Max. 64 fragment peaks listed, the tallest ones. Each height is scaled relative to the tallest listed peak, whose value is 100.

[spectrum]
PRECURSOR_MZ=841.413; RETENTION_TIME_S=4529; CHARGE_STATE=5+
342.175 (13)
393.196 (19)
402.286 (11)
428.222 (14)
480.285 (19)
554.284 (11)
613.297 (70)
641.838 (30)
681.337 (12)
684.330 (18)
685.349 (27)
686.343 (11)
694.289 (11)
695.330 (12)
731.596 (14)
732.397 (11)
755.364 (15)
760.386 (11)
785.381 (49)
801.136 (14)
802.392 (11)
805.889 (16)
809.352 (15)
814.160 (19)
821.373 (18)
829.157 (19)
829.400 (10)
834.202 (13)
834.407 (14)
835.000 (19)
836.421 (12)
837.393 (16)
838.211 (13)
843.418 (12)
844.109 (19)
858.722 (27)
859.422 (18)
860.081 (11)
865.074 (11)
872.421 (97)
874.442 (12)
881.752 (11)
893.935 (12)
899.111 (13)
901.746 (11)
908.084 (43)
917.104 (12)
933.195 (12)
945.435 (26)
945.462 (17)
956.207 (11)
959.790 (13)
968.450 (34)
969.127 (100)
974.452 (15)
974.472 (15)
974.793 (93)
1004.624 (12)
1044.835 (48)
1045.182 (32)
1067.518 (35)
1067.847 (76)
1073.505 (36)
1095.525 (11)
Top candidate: ANSHFATAFYQHLADSKNNNDNIFLSPLSISTAFAM(+15.99)TK
Estimated confidence: possible
Alternative assignments: none
Measured neutral mass: 4202.029 Da
Fragment matches: y7^2 393.196, y5 613.297, y12^2 641.838, y6 684.330, y13^2 685.349, y7 785.381, b23^3 858.722, y8 872.421, b25^3 945.435, b17^2 945.462, b26^3 974.452, b29^3 1073.505

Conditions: Source organism: Bos taurus. The sample: material: feces; setting: rewilded free-ranging herd, forest and coastal foraging; extract: microbial cell protein, in-gel tryptic digest. Enzymatic digestion was performed using trypsin. Mass spectrometer used: timsTOF Pro.